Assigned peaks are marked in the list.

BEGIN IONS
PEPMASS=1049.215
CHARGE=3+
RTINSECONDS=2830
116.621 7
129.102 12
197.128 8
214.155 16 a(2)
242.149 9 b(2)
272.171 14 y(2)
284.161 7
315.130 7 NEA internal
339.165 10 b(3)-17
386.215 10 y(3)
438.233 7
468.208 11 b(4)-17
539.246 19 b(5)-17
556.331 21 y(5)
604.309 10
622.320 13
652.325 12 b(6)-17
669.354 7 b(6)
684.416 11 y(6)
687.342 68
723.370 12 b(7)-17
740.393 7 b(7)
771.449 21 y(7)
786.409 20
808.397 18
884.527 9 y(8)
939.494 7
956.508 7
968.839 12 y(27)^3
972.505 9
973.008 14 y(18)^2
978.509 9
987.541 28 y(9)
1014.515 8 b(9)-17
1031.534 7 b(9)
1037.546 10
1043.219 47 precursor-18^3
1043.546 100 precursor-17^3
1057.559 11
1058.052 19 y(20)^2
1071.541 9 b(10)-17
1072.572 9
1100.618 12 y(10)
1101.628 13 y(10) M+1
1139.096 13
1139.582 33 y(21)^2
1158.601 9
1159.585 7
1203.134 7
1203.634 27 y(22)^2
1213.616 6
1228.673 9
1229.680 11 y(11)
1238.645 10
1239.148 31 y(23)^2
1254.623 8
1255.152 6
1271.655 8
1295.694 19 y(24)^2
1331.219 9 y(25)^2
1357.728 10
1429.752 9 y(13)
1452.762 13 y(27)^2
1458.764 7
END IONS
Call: QINEALAKYGIGSIEEAEQ[Deamidated]LCLSKGINPR
ID confidence: 0.65
Competing matches: QINEALAKYGIGSIEEAEQLCLSKGINPR at M+1, probability 0.10
The 1 Da shift has two readings: isotope or deamidation.
Precursor neutral mass: 3144.623 Da

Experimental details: This one is from Akkermansia muciniphila ATCC BAA-835. Sample conditions: strain: MucT (ATCC BAA-835); material: cells; medium: basal medium; treatment: vehicle control; time: 12 h. Digest: trypsin. Instrument used: Orbitrap Exploris 480. Fragmentation used: HCD.